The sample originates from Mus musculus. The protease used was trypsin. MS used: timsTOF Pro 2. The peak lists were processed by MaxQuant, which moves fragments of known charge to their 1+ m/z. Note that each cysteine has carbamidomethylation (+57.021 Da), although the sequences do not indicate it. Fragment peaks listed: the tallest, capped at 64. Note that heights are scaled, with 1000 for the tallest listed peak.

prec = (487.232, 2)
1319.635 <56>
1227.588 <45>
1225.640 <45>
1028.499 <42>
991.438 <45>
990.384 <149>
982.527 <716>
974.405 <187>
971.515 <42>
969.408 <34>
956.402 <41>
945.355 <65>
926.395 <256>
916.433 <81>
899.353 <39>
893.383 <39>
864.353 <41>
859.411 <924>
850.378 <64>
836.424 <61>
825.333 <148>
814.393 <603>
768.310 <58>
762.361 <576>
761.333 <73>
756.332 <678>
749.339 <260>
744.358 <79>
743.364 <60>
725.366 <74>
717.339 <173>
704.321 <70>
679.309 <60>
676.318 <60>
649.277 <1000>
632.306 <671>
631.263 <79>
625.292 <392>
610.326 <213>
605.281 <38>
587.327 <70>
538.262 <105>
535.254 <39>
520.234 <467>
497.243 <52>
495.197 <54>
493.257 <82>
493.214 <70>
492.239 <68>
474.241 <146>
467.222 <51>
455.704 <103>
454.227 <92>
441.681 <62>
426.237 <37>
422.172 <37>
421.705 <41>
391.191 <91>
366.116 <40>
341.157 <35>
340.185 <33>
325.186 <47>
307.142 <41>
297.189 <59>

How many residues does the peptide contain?
The peptide is 9 residues long.

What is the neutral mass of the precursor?
972.449 Da [(m/z − 1.00728) × 2].

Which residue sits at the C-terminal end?
R (arginine).

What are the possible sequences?
GGPLEESER
Confidence: firm

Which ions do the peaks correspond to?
{"y5+": 649.277, "y7+": 859.411, "y6+": 762.361, "y4+": 520.234, "b5+": 454.227, "y3+": 391.191, "y8+": 916.433, "y5-H2O+": 631.263, "a4+": 297.189, "b4+": 325.186, "internal-PLE": 340.185}

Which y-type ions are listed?
y3, y4, y5, y6, y7 and y8.